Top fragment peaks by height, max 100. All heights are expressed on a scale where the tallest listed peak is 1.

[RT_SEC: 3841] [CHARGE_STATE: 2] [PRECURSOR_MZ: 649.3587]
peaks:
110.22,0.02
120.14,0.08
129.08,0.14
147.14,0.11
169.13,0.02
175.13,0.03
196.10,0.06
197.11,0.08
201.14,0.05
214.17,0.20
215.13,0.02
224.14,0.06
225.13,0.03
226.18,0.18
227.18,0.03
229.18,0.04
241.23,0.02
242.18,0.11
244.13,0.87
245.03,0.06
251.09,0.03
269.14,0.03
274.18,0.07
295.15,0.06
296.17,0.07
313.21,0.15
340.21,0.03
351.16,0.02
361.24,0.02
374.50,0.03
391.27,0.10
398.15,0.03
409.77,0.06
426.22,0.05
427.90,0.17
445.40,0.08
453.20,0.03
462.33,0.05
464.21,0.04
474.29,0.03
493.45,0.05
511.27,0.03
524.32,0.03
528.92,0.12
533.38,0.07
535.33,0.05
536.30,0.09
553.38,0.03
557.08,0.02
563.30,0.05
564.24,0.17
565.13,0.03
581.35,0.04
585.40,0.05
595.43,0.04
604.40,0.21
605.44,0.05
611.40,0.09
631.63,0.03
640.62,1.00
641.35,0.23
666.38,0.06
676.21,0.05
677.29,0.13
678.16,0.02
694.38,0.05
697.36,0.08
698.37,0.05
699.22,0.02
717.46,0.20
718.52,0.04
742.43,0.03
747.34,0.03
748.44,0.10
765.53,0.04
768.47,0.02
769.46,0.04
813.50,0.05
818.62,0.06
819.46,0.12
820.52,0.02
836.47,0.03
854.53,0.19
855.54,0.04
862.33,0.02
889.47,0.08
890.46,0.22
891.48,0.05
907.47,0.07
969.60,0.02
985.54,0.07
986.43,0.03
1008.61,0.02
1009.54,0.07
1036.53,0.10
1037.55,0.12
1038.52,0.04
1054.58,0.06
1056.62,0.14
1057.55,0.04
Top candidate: QLAMHIAAAFPK [0.99]
PTMs: none
Calculated mass: 1296.7013 Da
Matched intensity: 73%
Bonds covered: 10 of 11
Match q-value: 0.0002
Order not fixed by the main ion series: Q1-L2
Explained peaks: {"y1": 147.14, "y2": 244.13, "y3": 391.27, "y4": 462.33, "y5": 533.38, "y6": 604.40, "y7": 717.46, "y8": 854.53, "y8(2+)": 427.90, "y9": 985.54, "y10": 1056.62, "y10(2+)": 528.92, "b2": 242.18, "b3": 313.21, "b5": 581.35, "b6": 694.38, "b7": 765.53, "b8": 836.47, "b9": 907.47, "b10": 1054.58, "y1-18": 129.08, "y2-18": 226.18, "b2-18": 224.14, "b3-18": 295.15, "b3-17": 296.17, "b4-18": 426.22, "b5-18": 563.30, "b5-17": 564.24, "b6-17": 677.29, "b7-18": 747.34, "b7-17": 748.44, "b8-17": 819.46, "b9-18": 889.47, "b9-17": 890.46, "b10-18": 1036.53, "b10-17": 1037.55, "a2": 214.17, "a5": 553.38, "p-18(2+)": 640.62, "immonium F": 120.14, "b5-17 iso1": 565.13, "y6 iso1": 605.44, "b6-17 iso1": 678.16, "y7 iso1": 718.52, "b8-17 iso1": 820.52, "y8 iso1": 855.54, "b9-17 iso1": 891.48, "y9 iso1": 986.43, "b10-17 iso1": 1038.52, "y10 iso1": 1057.55}

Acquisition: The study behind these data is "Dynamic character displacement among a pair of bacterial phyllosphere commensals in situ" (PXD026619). The study covers Rhizobium sp. Leaf68 and Sphingomonas sp. Leaf257. The protein sample was treated with trypsin for digestion. The fragmentation method was HCD, and the measurements were made on Orbitrap Fusion. Fragments were measured at unit resolution, so match them within 0.5 m/z.